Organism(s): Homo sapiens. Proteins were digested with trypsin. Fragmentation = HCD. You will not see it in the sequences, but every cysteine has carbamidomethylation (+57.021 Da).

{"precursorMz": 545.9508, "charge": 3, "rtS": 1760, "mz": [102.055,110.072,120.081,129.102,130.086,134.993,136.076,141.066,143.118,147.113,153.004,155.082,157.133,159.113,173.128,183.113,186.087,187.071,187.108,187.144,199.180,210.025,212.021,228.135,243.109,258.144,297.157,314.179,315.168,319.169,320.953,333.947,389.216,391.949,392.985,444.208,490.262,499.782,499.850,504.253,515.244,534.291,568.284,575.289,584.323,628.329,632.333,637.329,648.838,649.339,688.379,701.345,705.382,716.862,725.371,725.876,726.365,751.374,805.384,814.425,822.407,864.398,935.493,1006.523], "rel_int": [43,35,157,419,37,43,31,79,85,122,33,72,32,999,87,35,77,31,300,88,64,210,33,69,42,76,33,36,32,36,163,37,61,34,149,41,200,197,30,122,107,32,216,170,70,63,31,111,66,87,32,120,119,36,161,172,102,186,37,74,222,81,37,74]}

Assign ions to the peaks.
mz,ion
147.11,y1
389.22,y3
490.26,y4
637.33,y5
319.17,y5(2+)
751.37,y6
822.41,y7
935.49,y8
1006.52,y9
568.28,y10(2+)
632.33,y11(2+)
725.37,y13(2+)
187.11,b2
258.14,b3
701.35,b7
814.43,b8
129.10,y1-18
130.09,y1-17
805.38,y7-17
716.86,y13-17(2+)
159.11,a2
186.09,internal AN
187.07,internal AD
243.11,internal NQ
315.17,internal ADK
444.21,internal ADKE
102.06,immonium E
120.08,immonium F
725.88,y13(2+) iso1

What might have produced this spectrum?
SVADKEAIANFTNQK
Match confidence: high, 99%